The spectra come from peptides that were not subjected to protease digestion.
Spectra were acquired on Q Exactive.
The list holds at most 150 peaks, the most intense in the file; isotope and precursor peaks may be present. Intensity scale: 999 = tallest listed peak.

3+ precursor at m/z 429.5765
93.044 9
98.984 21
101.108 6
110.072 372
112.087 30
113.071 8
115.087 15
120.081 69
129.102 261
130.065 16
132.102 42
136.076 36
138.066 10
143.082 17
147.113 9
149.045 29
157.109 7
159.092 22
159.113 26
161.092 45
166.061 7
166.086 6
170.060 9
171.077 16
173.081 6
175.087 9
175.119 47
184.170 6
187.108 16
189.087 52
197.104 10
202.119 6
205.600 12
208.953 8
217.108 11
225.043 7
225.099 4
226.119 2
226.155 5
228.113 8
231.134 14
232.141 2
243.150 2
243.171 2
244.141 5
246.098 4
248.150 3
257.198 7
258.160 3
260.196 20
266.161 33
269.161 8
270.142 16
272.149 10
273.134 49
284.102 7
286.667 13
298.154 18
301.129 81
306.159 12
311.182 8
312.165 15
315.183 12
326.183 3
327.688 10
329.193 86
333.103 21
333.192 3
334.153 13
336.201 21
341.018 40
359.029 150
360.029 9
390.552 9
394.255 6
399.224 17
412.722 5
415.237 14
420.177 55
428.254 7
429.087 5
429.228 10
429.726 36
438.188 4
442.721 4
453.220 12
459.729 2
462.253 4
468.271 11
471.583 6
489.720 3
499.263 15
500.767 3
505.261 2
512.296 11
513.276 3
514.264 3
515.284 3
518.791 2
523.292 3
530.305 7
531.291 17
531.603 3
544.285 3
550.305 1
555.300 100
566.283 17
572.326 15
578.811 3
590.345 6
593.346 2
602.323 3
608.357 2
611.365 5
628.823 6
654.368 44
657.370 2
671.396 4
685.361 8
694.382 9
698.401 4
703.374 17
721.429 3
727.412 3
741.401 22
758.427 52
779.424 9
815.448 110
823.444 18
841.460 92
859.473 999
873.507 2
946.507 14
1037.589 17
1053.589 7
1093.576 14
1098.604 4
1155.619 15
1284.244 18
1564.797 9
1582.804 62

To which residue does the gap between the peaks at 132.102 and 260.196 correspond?
The gap amounts to 128.094; the matching residue is lysine (K) at residue mass 128.095.

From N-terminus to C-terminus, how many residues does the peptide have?
9 residues in total.

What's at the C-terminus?
L/I, leucine or isoleucine.

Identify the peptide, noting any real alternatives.
HYHKKFWKL, almost certain, 99%

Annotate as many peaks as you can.
- 101.108: imm(K)
- 110.072: imm(H)
- 120.081: imm(F)
- 132.102: y1
- 136.076: imm(Y)
- 159.092: imm(W)
- 243.171: y2-NH3
- 260.196: y2
- 273.134: a2
- 301.129: b2
- 394.255: HKK internal
- 420.177: b3-H2O
- 438.188: b3
- 462.253: KFW internal
- 505.261: b7-H2O(2+)
- 514.264: b7(2+)
- 566.283: b4
- 590.345: KKFW internal
- 593.346: y4
- 694.382: b5
- 1155.619: b8

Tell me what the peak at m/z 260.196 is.
mz=260.196; ion=y2; description=the last 2 residues (KL), charge 1+

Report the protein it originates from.
Polypeptide N-acetylgalactosaminyltransferase 3 (GALNT3, Q14435), residues 15 to 23.

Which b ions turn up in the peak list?
b2, b3, b4, b5, b7 and b8.